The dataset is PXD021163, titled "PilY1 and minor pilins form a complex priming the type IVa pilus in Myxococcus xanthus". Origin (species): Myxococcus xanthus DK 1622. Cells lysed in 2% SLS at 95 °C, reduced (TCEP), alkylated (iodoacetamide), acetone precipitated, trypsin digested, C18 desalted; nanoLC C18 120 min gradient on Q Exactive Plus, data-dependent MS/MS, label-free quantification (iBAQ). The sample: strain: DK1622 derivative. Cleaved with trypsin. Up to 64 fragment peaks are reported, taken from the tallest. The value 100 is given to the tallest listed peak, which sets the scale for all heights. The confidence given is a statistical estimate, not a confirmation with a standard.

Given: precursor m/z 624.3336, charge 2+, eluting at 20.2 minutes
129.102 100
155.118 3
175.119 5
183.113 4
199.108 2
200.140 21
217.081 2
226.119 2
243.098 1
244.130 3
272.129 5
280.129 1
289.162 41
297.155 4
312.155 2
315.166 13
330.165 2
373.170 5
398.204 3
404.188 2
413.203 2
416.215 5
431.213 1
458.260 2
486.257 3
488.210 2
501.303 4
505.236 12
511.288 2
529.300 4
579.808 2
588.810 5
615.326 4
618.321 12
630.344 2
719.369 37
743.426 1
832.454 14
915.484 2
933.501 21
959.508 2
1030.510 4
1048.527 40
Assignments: 175.119 y1 +R, 289.162 y2 +N, 404.188 y3 +D, 505.236 y4 +T, 618.321 y5 +I, 719.369 y6 +T, 832.454 y7 +L, 933.501 y8 +T, 1048.527 y9 +D, 588.810 y10++ +K, 200.140 b2 +AK, 315.166 b3 +D, 416.215 b4 +T, 529.300 b5 +L, 630.344 b6 +T, 743.426 b7 +I, 959.508 b9 +TD, 488.210 y4-NH3, 915.484 y8-H2O, 1030.510 y9-H2O, 579.808 y10-H2O++, 183.113 b2-NH3, 297.155 b3-H2O, 398.204 b4-H2O, 511.288 b5-H2O, 501.303 a5, 615.326 parent-H2O++, 217.081 int(DT), 244.130 int(KD), 312.155 int(DTL-H2O), 330.165 int(DTL), 431.213 int(DTLT), 458.260 int(KDTL)
Ranked matches:
1. AKDTLTITDNR, confident, 99%
PTMs: none | Molecular formula: C51H90N16O20 | Theoretical neutral mass: 1246.6517 Da | Explained intensity: 69% | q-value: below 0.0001 | Protein: Citrate synthase (gltA, Q1D6L0) | Location: 2-12 | Species: Myxococcus xanthus | Measured neutral mass: 1246.653 Da | Residues whose order the peaks leave open: none